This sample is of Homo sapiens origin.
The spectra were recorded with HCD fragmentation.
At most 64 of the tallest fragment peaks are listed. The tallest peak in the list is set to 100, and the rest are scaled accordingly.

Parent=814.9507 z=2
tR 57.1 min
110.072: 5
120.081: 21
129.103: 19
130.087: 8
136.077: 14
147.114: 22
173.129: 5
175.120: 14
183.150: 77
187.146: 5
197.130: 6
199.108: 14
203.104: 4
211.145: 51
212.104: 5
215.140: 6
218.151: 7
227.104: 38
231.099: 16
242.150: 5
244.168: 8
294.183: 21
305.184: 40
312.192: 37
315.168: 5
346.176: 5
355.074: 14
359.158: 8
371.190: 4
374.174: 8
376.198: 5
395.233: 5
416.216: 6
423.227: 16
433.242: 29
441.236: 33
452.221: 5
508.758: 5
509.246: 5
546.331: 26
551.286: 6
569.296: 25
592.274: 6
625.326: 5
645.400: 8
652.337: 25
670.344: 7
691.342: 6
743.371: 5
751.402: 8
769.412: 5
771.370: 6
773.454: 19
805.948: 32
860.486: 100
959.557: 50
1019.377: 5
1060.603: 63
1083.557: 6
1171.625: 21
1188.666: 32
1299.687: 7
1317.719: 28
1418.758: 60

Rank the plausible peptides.
PLTEQTVSQVLQSAK
Confidence in the match: 0.99

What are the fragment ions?
y8: 860.486
a2: 183.150
y10: 1060.603
y13: 1418.758
b2: 211.145
y9: 959.557
y3: 305.184
b3: 312.192
b4: 441.236
y11: 1188.666
prec-H2O++: 805.948
y4: 433.242
y12: 1317.719
y5: 546.331
b5: 569.296
b6-H2O: 652.337
y1: 147.114
y11-NH3: 1171.625
b3-H2O: 294.183
y7: 773.454
y1-H2O: 129.103
internal TE: 231.099
b4-H2O: 423.227
y1-NH3: 130.087
b7-H2O: 751.402
y6: 645.400
internal TEQ: 359.158
b6: 670.344
y12-H2O: 1299.687
y2: 218.151
internal LT-H2O: 197.130
y4-NH3: 416.216
b5-H2O: 551.286
internal LT: 215.140
b7: 769.412
internal LT-CO: 187.146
internal LQ: 242.150
internal VSQ: 315.168
internal TE-CO: 203.104

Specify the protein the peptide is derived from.
Coatomer subunit zeta-1 (COPZ1, P61923), residues 154 to 168.